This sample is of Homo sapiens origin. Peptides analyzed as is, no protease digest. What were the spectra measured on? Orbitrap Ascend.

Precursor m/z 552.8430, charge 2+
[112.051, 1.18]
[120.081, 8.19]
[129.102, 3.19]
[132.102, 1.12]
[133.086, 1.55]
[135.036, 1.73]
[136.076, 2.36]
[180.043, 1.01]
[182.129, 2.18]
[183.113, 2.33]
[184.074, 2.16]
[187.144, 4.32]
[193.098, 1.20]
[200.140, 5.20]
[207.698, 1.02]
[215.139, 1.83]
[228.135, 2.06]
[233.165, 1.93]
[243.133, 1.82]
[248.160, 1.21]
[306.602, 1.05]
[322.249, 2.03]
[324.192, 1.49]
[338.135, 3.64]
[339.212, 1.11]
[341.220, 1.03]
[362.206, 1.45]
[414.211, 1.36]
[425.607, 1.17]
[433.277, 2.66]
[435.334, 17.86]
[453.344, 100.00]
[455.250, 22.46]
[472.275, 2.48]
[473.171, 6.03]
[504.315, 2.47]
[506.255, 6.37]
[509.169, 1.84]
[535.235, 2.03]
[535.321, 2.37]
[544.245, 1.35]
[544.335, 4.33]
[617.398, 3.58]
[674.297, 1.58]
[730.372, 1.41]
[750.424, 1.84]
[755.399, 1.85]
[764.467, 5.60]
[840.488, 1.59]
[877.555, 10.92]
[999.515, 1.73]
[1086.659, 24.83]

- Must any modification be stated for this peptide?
  Nope.

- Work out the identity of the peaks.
  imm(F) 120.081
y1-H2O 129.102
a2 200.140
b2 228.135
y2 248.160
b3-NH3 324.192
b3 341.220
y4 433.277
y5 504.315
prec-NH3++ 544.335
y6 617.398
y7 764.467
y8 877.555

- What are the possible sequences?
  QVLFLAGKTK (almost certain)